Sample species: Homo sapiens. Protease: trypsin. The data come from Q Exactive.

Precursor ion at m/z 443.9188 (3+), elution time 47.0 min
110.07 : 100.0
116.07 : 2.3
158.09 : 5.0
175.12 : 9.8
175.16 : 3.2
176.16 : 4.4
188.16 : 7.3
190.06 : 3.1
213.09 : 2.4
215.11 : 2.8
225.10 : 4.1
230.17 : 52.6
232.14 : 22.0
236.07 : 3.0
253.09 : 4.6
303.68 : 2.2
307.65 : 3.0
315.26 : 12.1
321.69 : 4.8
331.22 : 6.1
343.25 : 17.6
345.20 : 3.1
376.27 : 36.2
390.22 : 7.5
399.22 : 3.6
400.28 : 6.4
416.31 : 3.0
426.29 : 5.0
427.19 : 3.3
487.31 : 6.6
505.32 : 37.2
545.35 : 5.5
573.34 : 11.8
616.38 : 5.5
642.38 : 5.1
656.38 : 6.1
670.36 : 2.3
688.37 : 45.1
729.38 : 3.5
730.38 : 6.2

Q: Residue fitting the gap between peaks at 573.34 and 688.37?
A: The step is 115.03; aspartate (D) has residue mass 115.03 and matches it.

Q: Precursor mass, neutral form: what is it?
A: (m/z − 1.00728) × 3 = 1328.735 Da.

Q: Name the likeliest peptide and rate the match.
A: {"[+229.1629]-ITEDHEK[+229.1629]": "99%"}

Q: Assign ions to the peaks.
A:
376.27: y1
505.32: y2
642.38: y3
321.69: y3++
343.25: b1
573.34: b3
688.37: b4
487.31: y2-H2O
426.29: b2-H2O
670.36: b4-H2O
315.26: a1
416.31: a2
545.35: a3
225.10: internal DH-CO
253.09: internal DH
110.07: immonium H
230.17: whole tag

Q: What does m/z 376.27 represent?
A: At m/z 376.27 the ion is y1, which denotes the last residue (K), charge 1+.

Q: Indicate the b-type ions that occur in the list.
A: b1, b3 and b4.

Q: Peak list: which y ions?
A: y1, y2 and y3.